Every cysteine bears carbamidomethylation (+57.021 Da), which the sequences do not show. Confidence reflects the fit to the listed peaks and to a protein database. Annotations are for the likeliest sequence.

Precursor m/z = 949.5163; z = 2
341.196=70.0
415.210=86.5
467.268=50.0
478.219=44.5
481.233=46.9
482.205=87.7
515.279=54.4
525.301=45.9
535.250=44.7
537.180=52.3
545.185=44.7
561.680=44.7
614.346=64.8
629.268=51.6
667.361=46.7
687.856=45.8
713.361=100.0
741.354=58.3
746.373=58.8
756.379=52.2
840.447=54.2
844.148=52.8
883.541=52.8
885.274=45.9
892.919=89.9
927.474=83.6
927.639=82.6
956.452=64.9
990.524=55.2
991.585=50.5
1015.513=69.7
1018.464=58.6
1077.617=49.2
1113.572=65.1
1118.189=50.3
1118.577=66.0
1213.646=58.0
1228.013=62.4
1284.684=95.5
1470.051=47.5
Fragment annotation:
1015.513  y9
1213.646  y11
1284.684  y12
515.279  b6
614.346  b7
883.541  b10
Proposed sequence: IGASSVVAVVSSLISMYSK
Probability: 60%
Other contenders: none
Neutral mass: 1897.018 Da

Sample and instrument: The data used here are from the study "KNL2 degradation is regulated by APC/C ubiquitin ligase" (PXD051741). The sample originates from Arabidopsis thaliana. Conditions of this sample: extract: IgG bead affinity purification, in-gel tryptic digest. Peptides were generated by digestion with trypsin. The instrument used was maXis.